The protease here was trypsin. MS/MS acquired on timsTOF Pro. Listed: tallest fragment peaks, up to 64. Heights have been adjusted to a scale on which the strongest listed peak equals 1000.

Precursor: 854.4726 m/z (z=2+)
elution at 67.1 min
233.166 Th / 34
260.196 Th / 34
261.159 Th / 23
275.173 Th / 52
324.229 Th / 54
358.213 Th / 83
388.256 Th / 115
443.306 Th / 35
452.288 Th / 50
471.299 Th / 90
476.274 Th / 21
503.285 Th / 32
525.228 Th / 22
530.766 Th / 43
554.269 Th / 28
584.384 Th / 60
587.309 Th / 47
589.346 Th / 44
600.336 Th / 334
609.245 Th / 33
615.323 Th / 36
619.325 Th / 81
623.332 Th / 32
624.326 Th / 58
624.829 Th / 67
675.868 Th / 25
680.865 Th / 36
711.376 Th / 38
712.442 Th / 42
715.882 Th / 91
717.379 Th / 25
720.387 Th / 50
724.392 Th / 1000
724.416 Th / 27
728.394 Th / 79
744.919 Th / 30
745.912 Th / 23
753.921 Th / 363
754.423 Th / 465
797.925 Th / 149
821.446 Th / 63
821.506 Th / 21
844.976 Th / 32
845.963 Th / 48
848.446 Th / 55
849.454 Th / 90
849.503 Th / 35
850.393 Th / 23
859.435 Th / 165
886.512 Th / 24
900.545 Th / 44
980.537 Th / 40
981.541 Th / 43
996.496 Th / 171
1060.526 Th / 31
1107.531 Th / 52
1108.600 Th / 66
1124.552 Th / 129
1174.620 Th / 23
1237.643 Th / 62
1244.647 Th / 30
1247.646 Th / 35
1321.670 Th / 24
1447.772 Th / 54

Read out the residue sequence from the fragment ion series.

The precursor appears at m/z 854.4726 with charge 2+; its neutral mass is 1706.931 Da.

The y series goes from the C-terminus, and its starting value is water plus a proton (19.018):
y ion 275.173: +256.155 = maybe K + Q; order not shown
y ion 388.256: +113.083 = L/I
y ion 503.285: +115.029 = D
y ion 600.336: +97.051 = P
y ion 728.394: +128.058 = Q
y ion 859.435: +131.041 = M
y ion 996.496: +137.061 = H
y ion 1124.552: +128.056 = Q
y ion 1237.643: +113.091 = L/I
y ion 1447.772: +210.129 = maybe L/I + P; order not shown
The whole peptide (MH+) lies 260.17 above the last y ion, matching maybe F + L/I; order not shown

With a proton (1.007) as the starting point, the b ladder from the N-terminus reads:
b2 261.159: +260.152 = maybe F + L/I; order not shown
b3 358.213: +97.054 = P
b4 471.299: +113.086 = L/I
b5 584.384: +113.085 = L/I
b6 712.442: +128.058 = Q
b7 849.503: +137.061 = H
b8 980.537: +131.034 = M
b9 1108.600: +128.063 = Q

Partial sequence: <260.152>PLLQHMQPDL<256.155>. Mass does not tell L from I, so L stands for either.

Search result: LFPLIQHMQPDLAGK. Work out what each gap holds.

Gap 260.152 -> LF (260.152)
Gap 256.155 -> AGK (256.154)
Peptide mass: 1706.918 Da (calculated).

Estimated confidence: confident
Assignments: 275.173: y3; 388.256: y4; 503.285: y5; 600.336: y6; 728.394: y7; 859.435: y8; 996.496: y9; 1124.552: y10; 1237.643: y11; 619.325: y11^2; 675.868: y12^2; 1447.772: y13; 724.392: y13^2; 797.925: y14^2; 261.159: b2; 358.213: b3; 471.299: b4; 584.384: b5; 712.442: b6; 849.503: b7; 980.537: b8; 1108.600: b9; 717.379: b12^2; 711.376: y7-NH3; 1107.531: y10-NH3; 554.269: y10-NH3^2; 715.882: y13-NH3^2; 233.166: a2; 443.306: a4; 821.506: a7; 845.963: prec-NH3^2; 324.229: internal-PLI; 452.288: internal-PLIQ; 525.228: internal-QHMQ; 589.346: internal-PLIQH; 720.387: internal-PLIQHM; 981.541: b8 13C